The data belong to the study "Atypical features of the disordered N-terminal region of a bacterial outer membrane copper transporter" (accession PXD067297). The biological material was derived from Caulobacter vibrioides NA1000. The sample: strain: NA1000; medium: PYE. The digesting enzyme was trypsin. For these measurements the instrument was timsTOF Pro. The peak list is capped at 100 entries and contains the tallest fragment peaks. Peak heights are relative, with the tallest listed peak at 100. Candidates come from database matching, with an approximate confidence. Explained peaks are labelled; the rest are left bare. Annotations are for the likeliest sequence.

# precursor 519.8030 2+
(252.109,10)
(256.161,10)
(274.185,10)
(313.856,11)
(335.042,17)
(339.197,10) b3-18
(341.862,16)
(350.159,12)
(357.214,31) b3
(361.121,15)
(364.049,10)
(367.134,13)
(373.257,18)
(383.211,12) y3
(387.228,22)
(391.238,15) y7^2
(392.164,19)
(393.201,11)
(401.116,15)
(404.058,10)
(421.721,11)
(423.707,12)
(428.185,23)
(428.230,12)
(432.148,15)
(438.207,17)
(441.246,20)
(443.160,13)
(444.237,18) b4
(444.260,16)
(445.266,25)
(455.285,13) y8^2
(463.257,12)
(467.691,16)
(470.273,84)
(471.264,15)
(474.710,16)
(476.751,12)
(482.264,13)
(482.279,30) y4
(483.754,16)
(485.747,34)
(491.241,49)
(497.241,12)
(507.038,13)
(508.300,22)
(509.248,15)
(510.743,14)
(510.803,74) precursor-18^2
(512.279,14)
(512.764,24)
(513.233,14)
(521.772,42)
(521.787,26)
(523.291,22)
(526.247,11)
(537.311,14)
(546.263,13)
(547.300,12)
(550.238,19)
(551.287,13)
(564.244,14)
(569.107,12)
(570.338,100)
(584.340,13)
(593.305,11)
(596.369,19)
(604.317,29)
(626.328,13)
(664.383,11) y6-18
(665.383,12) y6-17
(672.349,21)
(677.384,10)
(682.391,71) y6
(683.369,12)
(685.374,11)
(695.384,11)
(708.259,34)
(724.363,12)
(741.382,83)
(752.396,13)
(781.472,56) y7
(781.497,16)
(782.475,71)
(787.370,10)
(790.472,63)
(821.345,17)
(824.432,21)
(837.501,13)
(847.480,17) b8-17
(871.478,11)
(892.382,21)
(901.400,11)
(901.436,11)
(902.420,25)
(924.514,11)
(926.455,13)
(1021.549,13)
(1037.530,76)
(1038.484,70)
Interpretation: EKVSLVHAR (good)
Formula: C45H79N15O13; Explained intensity: 17%; Bond coverage: 6 of 8; Organism: Caulobacter vibrioides; Order taken from the database: H7-R9